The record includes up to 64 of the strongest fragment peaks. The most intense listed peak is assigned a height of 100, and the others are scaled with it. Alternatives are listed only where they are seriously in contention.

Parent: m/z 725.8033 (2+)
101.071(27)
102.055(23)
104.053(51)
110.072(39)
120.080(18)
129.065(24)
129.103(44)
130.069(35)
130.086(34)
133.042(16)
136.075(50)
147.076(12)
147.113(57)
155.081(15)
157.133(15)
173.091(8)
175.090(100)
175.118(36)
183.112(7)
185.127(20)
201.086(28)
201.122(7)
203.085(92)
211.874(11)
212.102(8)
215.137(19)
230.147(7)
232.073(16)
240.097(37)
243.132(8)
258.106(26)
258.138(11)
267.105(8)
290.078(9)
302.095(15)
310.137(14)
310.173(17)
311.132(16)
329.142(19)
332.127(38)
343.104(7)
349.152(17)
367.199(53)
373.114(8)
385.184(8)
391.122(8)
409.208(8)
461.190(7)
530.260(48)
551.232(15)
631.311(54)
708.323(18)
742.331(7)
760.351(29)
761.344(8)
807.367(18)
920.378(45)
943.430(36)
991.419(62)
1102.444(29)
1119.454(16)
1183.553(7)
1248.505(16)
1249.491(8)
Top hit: MAEQAC[+57.0215]ETYGYK [confident]
Mods: carbamidomethylation on C6; Molecular formula: C61H91N15O22S2; Cleavages seen: 10 of 11
Fragment assignments:
  101.07 imm. Q
  102.06 imm. E
  104.05 imm. M
  129.10 y(1)-H2O
  130.09 y(1)-NH3
  133.04 imm. C(cam)
  136.08 imm. Y
  147.11 y(1)
  173.09 int. AE-CO
  175.09 a(2)
  201.09 int. AE
  203.09 b(2)
  232.07 int. AC[+57.0215]
  240.10 int. EQ-H2O
  258.11 int. EQ
  290.08 int. C[+57.0215]E
  310.17 y(2)
  332.13 b(3)
  367.20 y(3)
  530.26 y(4)
  551.23 y(9)-H2O++
  631.31 y(5)
  760.35 y(6)
  920.38 y(7)
  991.42 y(8)
  1102.44 y(9)-NH3

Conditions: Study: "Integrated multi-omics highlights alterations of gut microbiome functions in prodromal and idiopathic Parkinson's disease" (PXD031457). Recorded for this sample: organism: human gut metagenome; material: feces. Proteins were subjected to digestion with trypsin. Acquisition was done on Q Exactive HF.